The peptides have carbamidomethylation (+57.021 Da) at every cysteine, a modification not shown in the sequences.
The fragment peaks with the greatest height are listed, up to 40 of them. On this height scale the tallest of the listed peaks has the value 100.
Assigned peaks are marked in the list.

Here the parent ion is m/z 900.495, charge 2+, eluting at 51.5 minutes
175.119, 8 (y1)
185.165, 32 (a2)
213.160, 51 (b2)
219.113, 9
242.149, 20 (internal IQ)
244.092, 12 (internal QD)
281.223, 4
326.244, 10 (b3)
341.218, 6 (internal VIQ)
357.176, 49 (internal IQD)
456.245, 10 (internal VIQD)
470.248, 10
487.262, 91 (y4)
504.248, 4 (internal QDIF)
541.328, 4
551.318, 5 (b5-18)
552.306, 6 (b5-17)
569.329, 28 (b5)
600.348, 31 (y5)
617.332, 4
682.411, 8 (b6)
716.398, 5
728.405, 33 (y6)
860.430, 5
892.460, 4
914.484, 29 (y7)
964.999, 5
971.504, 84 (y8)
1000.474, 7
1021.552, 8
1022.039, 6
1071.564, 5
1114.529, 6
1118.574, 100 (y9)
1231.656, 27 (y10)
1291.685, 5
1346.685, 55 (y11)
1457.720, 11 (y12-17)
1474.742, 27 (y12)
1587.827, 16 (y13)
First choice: IVIQDIFGWQLPNTR (99%)
Formula: C84H130N22O22 | Cleavages seen: 11 of 14

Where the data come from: The sample comes from Homo sapiens. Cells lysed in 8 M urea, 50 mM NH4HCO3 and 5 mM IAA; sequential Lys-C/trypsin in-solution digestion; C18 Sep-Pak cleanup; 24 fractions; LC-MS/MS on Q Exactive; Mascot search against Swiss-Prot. The sample: run type: fraction series; strain: MHCC97H; material: cells; health: hepatocellular carcinoma; method: Q Exactive, data-dependent LC-MS/MS; fraction: fraction 20. The method of fragmentation was HCD.